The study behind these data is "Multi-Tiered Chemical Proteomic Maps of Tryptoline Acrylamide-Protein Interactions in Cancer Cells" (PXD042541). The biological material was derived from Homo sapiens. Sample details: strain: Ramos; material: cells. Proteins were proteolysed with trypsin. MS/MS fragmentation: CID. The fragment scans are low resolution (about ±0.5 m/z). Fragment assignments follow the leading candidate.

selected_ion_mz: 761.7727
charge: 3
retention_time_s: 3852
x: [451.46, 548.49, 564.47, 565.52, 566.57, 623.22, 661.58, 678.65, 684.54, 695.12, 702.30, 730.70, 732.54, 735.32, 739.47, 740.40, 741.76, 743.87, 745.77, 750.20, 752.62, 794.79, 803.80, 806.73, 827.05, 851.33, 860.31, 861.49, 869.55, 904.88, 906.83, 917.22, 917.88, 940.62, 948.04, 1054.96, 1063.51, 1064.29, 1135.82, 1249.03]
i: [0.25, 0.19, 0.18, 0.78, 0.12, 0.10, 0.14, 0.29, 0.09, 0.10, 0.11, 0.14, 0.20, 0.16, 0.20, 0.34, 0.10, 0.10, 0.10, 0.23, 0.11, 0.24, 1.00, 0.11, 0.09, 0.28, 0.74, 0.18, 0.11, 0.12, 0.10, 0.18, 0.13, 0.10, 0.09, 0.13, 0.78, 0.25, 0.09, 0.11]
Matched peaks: {"y1 +K(tmtpro)": 451.46, "y2 +N": 565.52, "y3 +L": 678.65, "y5 +GA": 806.73, "b10": 1135.82, "b14²⁺": 739.47, "b16²⁺ +GA": 803.80, "b17²⁺ +L": 860.31, "b18²⁺ +N": 917.22, "y2-NH3": 548.49, "y3-NH3": 661.58, "y4-NH3": 732.54, "b13-H2O²⁺": 695.12, "b14-H2O²⁺": 730.70, "b16-H2O²⁺": 794.79, "b17-H2O²⁺": 851.33, "y2 13C": 566.57}
Proposed peptides:
- TIQVENSHLILTGAGALNK(tmtpro) [toss-up, 55%]
- something unlisted [toss-up, 45%]